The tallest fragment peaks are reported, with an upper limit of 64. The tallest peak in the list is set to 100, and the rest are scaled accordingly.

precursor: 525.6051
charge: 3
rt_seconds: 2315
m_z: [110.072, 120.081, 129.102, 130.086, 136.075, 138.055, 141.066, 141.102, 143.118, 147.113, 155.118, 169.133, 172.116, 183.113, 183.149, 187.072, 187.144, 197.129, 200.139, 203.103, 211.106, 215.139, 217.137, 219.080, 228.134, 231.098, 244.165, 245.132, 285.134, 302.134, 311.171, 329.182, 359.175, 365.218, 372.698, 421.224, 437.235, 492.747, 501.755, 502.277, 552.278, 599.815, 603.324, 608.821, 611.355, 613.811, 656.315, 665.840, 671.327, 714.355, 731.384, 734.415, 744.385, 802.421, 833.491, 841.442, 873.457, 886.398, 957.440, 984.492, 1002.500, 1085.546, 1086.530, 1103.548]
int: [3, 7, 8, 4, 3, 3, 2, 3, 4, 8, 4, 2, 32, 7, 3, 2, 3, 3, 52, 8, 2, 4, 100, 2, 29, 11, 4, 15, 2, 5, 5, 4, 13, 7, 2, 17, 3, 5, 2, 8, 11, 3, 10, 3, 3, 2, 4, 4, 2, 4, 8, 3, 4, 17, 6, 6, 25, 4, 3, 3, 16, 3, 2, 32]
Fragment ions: 147.113 is y1; 365.218 is y3; 183.113 is y3 2+; 502.277 is y4; 603.324 is y5; 731.384 is y6; 802.421 is y7; 873.457 is y8; 437.235 is y8 2+; 1002.500 is y9; 501.755 is y9 2+; 1103.548 is y10; 552.278 is y10 2+; 608.821 is y11 2+; 665.840 is y12 2+; 245.132 is b2; 359.175 is b3; 129.102 is y1-H2O; 130.086 is y1-NH3; 200.139 is y2-H2O; 714.355 is y6-NH3; 984.492 is y9-H2O; 492.747 is y9-H2O 2+; 1085.546 is y10-H2O; 1086.530 is y10-NH3; 599.815 is y11-H2O 2+; 217.137 is a2; 187.144 is IT-CO internal; 197.129 is IT-H2O internal; 203.103 is TE-CO internal; 215.139 is IT internal; 228.134 is IN internal; 231.098 is TE internal; 285.134 is HF internal; 302.134 is TEA internal; 311.171 is NIT-H2O internal; 329.182 is NIT internal; 110.072 is Imm-H; 120.081 is Imm-F
Possible peptides:
  MINITEAAQTHFAK: confident
Modifications: none
Calculated mass: 1573.7923 Da
Matched intensity: 79%
Bonds covered: 11 of 13
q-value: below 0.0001
Source protein: Fe/S biogenesis protein NfuA (nfuA, Q7N9W2)
Position in protein: 1-14

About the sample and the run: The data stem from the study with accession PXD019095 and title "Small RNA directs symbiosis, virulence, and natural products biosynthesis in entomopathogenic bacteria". Source species: Photorhabdus laumondii. Digestion: trypsin. Instrument: Q Exactive.